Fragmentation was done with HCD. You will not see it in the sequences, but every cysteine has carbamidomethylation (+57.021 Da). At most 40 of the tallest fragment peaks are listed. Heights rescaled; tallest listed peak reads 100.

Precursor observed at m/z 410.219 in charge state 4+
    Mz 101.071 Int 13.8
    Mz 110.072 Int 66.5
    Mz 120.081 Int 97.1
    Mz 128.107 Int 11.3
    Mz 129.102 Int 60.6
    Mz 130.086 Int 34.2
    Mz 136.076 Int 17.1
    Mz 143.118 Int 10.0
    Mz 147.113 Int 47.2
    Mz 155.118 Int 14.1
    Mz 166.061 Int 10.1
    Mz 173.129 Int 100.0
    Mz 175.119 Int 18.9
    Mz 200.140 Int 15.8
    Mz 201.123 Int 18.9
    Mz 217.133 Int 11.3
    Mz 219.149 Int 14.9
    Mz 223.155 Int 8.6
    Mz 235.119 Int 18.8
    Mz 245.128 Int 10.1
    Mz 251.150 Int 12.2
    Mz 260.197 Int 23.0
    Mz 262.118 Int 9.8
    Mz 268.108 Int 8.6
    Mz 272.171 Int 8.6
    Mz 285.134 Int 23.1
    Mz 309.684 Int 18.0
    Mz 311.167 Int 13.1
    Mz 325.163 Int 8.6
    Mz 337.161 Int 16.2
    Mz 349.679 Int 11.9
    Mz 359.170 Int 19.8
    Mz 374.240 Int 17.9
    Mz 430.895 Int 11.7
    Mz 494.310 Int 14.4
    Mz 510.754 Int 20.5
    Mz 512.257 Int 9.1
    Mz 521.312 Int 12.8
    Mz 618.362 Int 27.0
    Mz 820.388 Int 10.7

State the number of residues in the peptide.
14 amino acid residues.

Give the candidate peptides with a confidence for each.
TVFHINHGNPFNLK (confidence 99%)

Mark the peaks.
173.129 is a2, 120.081 is imm(F), 110.072 is imm(H), 129.102 is y1-H2O, 147.113 is y1, 130.086 is y1-NH3, 618.362 is y5, 285.134 is internal FH, 260.197 is y2, 510.754 is b9²⁺, 359.170 is internal NPF, 201.123 is b2, 309.684 is y5²⁺, 374.240 is y3, 521.312 is y4, 251.150 is internal HI, 430.895 is y11³⁺, 217.133 is internal PF-CO, 245.128 is internal PF, 262.118 is internal FN, 512.257 is y9-NH3²⁺, 223.155 is internal HI-CO

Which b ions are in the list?
b2 and b9.